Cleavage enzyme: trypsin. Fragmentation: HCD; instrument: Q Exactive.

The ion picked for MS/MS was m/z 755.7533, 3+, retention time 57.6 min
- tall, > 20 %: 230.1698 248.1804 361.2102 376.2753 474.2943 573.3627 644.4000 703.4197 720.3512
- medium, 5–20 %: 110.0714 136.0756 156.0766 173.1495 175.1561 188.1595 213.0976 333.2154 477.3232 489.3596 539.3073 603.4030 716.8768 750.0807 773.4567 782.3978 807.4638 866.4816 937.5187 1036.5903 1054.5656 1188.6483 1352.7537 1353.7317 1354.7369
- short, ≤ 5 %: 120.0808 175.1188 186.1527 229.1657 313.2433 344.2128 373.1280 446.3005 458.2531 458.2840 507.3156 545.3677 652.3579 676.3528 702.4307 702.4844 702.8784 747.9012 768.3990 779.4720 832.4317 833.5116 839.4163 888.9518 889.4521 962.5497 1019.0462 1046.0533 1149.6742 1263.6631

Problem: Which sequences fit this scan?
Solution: [TMT6plex]-NNFDK[TMT6plex]PEEMVNLK[TMT6plex]
Confidence in the match: very strong
Could also be: none

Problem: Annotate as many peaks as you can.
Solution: 120.0808: immonium F, 230.1698: intact tag, 344.2128: b1, 376.2753: y1, 458.2531: b2, 489.3596: y2, 539.3073: b5(2+), 603.4030: y3, 652.3579: b7(2+), 716.8768: b8(2+), 720.3512: b4, 750.0807: precursor-17(3+), 773.4567: y9(2+), 782.3978: b9(2+), 833.5116: y5, 888.9518: b11(2+), 889.4521: b11(2+) iso1, 962.5497: y6, 1188.6483: y8
Probable second peptide in the scan: [TMT6plex]-MLVAYPQTK[TMT6plex] [z=2] - 474.2943: b2, 477.3232: y2, 573.3627: b3, 644.4000: b4, 702.4307: y4, 807.4638: b5